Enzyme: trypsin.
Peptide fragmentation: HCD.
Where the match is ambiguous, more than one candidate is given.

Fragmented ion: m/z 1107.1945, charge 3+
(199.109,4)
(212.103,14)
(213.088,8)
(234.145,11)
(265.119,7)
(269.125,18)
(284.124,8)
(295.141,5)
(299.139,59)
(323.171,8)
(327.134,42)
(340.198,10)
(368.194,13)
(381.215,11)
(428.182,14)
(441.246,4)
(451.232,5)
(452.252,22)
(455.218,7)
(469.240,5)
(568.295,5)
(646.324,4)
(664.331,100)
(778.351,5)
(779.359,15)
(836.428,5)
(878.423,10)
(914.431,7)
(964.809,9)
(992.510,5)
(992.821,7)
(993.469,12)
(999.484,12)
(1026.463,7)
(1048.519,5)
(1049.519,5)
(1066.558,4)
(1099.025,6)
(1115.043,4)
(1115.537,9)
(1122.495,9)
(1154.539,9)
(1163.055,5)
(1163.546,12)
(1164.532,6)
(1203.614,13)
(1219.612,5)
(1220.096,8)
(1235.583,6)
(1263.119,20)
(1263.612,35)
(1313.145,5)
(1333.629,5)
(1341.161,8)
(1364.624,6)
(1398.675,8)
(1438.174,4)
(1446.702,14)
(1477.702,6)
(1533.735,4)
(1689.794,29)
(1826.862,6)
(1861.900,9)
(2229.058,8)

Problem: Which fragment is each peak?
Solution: y2 +SK = 234.145, y3 +F = 381.215, y4 +A = 452.252, y6 +PD = 664.331, y7 +D = 779.359, y8 +V = 878.423, y9 +D = 993.469, y10 +E = 1122.495, y11 +I = 1235.583, y12 +E = 1364.624, y13 +I = 1477.702, y15 +PD = 1689.794, y16 +H = 1826.862, y20++ = 1099.025, y21++ +Q = 1163.055, y22++ +I = 1219.612, y23++ +S = 1263.119, y25++ +GV = 1341.161, y27++ +PN = 1446.702, y27+++ = 964.809, b2 +YY = 327.134, b3 +T = 428.182, y6-H2O = 646.324, y21-NH3++ = 1154.539, y27-NH3++ = 1438.174, b7-NH3 = 778.351, a2 = 299.139, int TP = 199.109, int PN = 212.103, int PD = 213.088, int YT = 265.119, int PNG = 269.125, int PDA = 284.124, int PNGV = 368.194, int PDIE = 455.218, y23++ iso1 = 1263.612

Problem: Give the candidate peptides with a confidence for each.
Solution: YYTPNGVSIQAEGIHPDIEIEDVDPDAFSK
Match probability: 0.99